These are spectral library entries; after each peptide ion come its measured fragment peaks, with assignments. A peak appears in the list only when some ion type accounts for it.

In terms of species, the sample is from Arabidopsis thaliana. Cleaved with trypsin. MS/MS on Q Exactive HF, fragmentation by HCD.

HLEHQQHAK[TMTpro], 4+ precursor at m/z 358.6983
101.0714 = 6 <immonium Q>, 110.0717 = 100 <immonium H>, 223.1555 = 7 <a_2>, 251.1504 = 9 <b_2>, 305.2142 = 22 <whole tag>, 323.1586 = 3 <b_5 2+>, 330.2090 = 3 <y_3 2+>, 362.1825 = 12 <b_3-H2O>,
380.1927 = 6 <b_3>, 451.3197 = 38 <y_1>, 517.2509 = 2 <b_4>, 522.3572 = 7 <y_2>, 645.3089 = 2 <b_5>, 773.3686 = 2 <b_6>
How sure: 99%

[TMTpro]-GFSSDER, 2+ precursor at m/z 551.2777
102.0555 = 6 <immonium E>, 112.0874 = 8 <immonium R-NH3>, 120.0810 = 8 <immonium F>, 158.0925 = 10 <y_1-NH3>, 175.1192 = 52 <y_1>, 286.1502 = 5 <y_2-H2O>, 287.1349 = 7 <y_2-NH3>, 304.1613 = 100 <y_2>,
305.2142 = 19 <whole tag>, 362.2360 = 7 <b_1>, 481.3087 = 3 <a_2>, 509.3054 = 7 <b_2>, 596.3367 = 5 <b_3>, 798.3948 = 20 <b_5>
How sure: 95%